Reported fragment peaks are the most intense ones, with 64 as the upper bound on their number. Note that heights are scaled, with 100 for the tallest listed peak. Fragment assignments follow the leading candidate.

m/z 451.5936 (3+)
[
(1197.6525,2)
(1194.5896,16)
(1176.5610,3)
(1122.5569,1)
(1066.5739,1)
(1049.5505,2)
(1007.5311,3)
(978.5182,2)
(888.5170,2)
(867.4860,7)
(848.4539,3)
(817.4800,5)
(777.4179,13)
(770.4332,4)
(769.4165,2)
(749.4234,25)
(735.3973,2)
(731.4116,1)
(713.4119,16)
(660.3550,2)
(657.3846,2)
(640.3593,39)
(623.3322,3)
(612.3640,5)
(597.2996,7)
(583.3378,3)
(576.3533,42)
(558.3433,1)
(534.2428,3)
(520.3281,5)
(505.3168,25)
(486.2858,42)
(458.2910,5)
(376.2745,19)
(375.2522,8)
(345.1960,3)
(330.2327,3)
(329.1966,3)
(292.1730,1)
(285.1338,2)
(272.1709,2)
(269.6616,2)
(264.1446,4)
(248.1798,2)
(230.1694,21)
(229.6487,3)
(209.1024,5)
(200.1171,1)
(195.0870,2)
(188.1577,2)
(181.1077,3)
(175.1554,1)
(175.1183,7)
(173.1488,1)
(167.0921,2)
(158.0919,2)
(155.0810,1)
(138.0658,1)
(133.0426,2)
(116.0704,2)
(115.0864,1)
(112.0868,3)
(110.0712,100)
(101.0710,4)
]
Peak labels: 101.0710 [imm. Q]; 110.0712 [imm. H]; 155.0810 [int(PG)]; 167.0921 [int(GH-CO)]; 181.1077 [int(HA-CO)]; 195.0870 [int(GH)]; 209.1024 [int(HA)]; 230.1694 [cleaved tag]; 330.2327 [a1]; 376.2745 [y1]; 458.2910 [a2]; 486.2858 [b2]; 505.3168 [y2]; 558.3433 [y3-H2O]; 576.3533 [y3]; 583.3378 [b3]; 612.3640 [a4]; 623.3322 [b4-NH3]; 640.3593 [b4]; 713.4119 [y4]; 749.4234 [a5]; 770.4332 [y5]; 777.4179 [b5]; 848.4539 [b6]; 867.4860 [y6]; 978.5182 [y7-NH3]
Best hit: (tmt)-QQPGHAEK(tmt) - 0.99
Modifications: a TMT 6/10/11-plex tag on the N-terminus and a TMT 6/10/11-plex tag on K8 | Calculated monoisotopic mass: 1351.7614 Da | Error: -1.8 ppm | Share of listed intensity explained: 78% | Bonds covered: 6 of 7 | Protein: Polyadenylate-binding protein (NEMVEDRAFT_v1g230864, A7SSV8) | Protein positions: 62-69 | Organism: Nematostella vectensis | Order not fixed by the main ion series: Q1-Q2

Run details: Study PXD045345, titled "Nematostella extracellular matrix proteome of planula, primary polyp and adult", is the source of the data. The sample analysed here came from Nematostella vectensis. Experimental condition: material: decellularized mesoglea (extracellular matrix). Proteins were digested with trypsin. Mass spectrometer: Q Exactive.